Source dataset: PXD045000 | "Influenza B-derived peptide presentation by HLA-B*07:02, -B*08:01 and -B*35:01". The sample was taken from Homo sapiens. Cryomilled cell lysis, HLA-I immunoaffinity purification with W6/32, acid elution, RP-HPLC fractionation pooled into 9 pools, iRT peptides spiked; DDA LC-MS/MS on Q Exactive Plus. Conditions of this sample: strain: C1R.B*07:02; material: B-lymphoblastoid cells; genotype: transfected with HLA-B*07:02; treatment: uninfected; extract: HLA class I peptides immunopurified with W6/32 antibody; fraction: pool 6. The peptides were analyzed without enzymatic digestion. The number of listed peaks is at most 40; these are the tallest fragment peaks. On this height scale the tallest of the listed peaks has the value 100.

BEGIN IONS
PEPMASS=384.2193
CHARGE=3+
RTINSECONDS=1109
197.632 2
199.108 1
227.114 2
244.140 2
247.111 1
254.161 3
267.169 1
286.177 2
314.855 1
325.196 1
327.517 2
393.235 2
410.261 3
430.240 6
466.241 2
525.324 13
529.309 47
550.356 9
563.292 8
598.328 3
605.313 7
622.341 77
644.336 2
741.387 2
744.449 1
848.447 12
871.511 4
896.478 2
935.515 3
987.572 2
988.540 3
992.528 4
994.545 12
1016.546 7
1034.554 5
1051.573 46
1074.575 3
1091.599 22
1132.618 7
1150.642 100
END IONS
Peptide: RPRPDSRPAV
Confidence: 99%
Modified residues: none | Monoisotopic mass: 1149.6367 Da | Precursor mass error: -0.5 ppm | Matched intensity: 65% | Backbone bonds with an ion: 6 of 9 | Protein match: Protein PRRC2C (PRRC2C, Q9Y520) | Taxon: Homo sapiens | Neutral mass: 1149.636 Da | Order not shown by the fragments: S6-R7, P8-V10
Assignments: 286.177 (y3), 529.309 (y5), 644.336 (y6), 741.387 (y7), 994.545 (y9), 254.161 (b2), 410.261 (b3), 622.341 (b5), 393.235 (b3-NH3), 605.313 (b5-NH3), 848.447 (b7-NH3), 1016.546 (b9-NH3), 1150.642 (parent), 244.140 (internal-SR), 325.196 (internal-RPA), 466.241 (internal-PRPD)